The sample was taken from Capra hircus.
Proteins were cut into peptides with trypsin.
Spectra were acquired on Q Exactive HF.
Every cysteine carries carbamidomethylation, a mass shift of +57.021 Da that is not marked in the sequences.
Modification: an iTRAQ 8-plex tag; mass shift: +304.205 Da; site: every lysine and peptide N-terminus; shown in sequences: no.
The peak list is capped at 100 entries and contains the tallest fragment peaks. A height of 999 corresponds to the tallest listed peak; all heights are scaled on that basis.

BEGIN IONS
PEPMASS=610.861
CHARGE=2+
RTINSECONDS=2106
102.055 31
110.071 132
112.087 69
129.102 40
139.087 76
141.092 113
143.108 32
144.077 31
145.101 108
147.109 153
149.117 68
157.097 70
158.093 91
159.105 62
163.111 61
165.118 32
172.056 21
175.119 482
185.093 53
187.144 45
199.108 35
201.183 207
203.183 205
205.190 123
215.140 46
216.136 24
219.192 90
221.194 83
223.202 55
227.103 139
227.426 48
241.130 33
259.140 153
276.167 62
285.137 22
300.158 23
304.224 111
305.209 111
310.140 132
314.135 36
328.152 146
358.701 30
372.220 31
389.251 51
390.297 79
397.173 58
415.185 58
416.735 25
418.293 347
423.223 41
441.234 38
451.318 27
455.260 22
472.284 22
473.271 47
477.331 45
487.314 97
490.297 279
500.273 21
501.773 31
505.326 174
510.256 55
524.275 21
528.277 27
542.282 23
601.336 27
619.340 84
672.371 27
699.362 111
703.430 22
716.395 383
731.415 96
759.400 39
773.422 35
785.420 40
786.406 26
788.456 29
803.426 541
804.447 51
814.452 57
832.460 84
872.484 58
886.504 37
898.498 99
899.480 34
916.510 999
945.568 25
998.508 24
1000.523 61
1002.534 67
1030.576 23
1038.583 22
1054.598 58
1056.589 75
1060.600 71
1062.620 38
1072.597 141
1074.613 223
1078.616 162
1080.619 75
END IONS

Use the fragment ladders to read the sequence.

A neutral mass of 1219.707 Da follows from the precursor at m/z 610.861 with charge 2+.

y ions, from the C-terminus, starting at water plus a proton (19.018):
y1 175.119: +156.101 = R
y2 276.167: +101.048 = T
y3 389.251: +113.084 = L/I
y4 490.297: +101.046 = T
y5 619.340: +129.043 = E
y6 716.395: +97.055 = P
y7 803.426: +87.031 = S
Delta mass, final y ion to intact peptide (MH+): 417.29 = L/I with the terminal +304.21

b ladder, starting at 1.007 for a proton, read from the N-terminus:
b1 418.293: +417.286 = L/I with the terminal +304.21
b2 505.326: +87.033 = S
b4 731.415: +226.089 = possibly E + P (order not shown)

matched_peptide = LSPETLTR; calculated_mass = 1219.708 Da. The ladders do not distinguish L from I.

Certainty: 0.99
Assignments: 803.426 is y7 | 175.119 is y1 | 716.395 is y6 | 418.293 is b1 | 490.297 is y4 | 505.326 is b2 | 259.140 is y2-NH3 | 328.152 is internal PET | 310.140 is internal PET-H2O | 699.362 is y6-NH3 | 487.314 is b2-H2O | 731.415 is b4 | 158.093 is y1-NH3 | 619.340 is y5 | 390.297 is a1 | 112.087 is immonium R-NH3 | 276.167 is y2 | 415.185 is internal SPET | 814.452 is b5-H2O | 389.251 is y3 | 473.271 is y4-NH3 | 477.331 is a2 | 785.420 is y7-H2O | 441.234 is internal PETL | 314.135 is internal SPE | 372.220 is y3-NH3 | 102.055 is immonium E | 358.701 is y6++ | 601.336 is y5-H2O | 786.406 is y7-NH3 | 542.282 is internal PETLT | 703.430 is a4 | 472.284 is y4-H2O